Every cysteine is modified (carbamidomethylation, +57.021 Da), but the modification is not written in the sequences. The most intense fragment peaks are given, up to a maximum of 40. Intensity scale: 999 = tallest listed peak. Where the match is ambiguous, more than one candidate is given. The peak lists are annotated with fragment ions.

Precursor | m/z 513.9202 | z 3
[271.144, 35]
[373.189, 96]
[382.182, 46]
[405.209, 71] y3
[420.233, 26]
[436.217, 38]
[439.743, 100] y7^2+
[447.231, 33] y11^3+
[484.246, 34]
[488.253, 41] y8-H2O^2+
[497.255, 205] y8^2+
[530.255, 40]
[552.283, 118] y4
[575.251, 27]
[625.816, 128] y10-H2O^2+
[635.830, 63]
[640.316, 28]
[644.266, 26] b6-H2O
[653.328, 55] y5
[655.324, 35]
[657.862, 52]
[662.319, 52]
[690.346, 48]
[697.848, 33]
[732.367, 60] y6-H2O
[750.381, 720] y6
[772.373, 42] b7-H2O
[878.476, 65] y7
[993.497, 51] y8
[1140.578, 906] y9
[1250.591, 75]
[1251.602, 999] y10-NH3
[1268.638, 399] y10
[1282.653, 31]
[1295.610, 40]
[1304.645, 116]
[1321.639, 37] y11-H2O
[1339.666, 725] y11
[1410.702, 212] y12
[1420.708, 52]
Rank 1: EAAQFDKPTFTER, probability 0.99
Mods: none
Calculated monoisotopic mass: 1538.7365 Da
Error: +1.5 ppm
Intensity explained: 84%
Bonds covered: 10 of 12
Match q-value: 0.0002
Measured neutral mass: 1538.739 Da
Cleavage: one end was not made by the enzyme

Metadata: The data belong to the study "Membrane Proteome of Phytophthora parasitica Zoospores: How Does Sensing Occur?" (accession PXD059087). Organism(s): Phytophthora nicotianae. Conditions of this sample: material: zoospore flagella membrane fraction; time: zoospore stage; medium: V8 liquid medium, then 2% water agar for 7 days, zoospores released in water; extract: membrane-enriched (Mem-PER), SDS-PAGE gel band in-gel tryptic digest. The digesting enzyme was trypsin. Data acquired on timsTOF Pro.